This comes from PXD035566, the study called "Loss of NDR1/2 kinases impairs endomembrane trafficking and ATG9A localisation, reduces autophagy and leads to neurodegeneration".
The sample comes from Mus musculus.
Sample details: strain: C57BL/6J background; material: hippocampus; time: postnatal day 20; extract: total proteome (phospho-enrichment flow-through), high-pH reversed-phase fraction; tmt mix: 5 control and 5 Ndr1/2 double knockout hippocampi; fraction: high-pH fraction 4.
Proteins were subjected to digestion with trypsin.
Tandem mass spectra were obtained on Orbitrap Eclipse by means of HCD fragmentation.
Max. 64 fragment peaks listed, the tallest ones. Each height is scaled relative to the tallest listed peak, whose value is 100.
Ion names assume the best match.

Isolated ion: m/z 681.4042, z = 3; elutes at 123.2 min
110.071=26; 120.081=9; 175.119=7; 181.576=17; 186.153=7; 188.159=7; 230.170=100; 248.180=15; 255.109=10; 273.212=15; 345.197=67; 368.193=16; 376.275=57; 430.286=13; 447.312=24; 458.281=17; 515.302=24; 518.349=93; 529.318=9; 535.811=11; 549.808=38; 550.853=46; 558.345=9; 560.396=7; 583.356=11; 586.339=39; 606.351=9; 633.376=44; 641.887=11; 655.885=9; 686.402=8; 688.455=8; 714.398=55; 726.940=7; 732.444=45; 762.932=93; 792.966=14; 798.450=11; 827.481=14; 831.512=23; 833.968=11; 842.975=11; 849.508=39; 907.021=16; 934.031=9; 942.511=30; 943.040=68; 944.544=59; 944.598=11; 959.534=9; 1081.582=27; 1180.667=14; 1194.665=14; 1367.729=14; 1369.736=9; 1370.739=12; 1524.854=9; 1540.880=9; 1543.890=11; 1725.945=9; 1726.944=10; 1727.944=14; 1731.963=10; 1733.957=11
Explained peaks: 376.275 (y1) | 447.312 (y2) | 518.349 (y3) | 633.376 (y4) | 732.444 (y5) | 831.512 (y6) | 944.598 (y7) | 550.853 (y8++) | 792.966 (y13++) | 849.508 (y14++) | 345.197 (b1) | 458.281 (b2) | 515.302 (b3) | 586.339 (b4) | 714.398 (b5) | 827.481 (b6) | 942.511 (b7) | 549.808 (b8++) | 606.351 (b9++) | 655.885 (b10++) | 1524.854 (b12) | 762.932 (b12++) | 798.450 (b13++) | 833.968 (b14++) | 1081.582 (b8-NH3) | 1194.665 (b9-NH3) | 430.286 (a2) | 558.345 (a4) | 686.402 (a5) | 230.170 (cleaved tag)
Candidate sequences:
1) (+229.16)-DLGAQLDRLVVDAAK(+229.16) (near certain, 99%)
Molecular formula: C84[13C]8H158N22[15N]2O27
Intensity explained: 67%
Observed mass: 2041.191 Da
Order taken from the database: none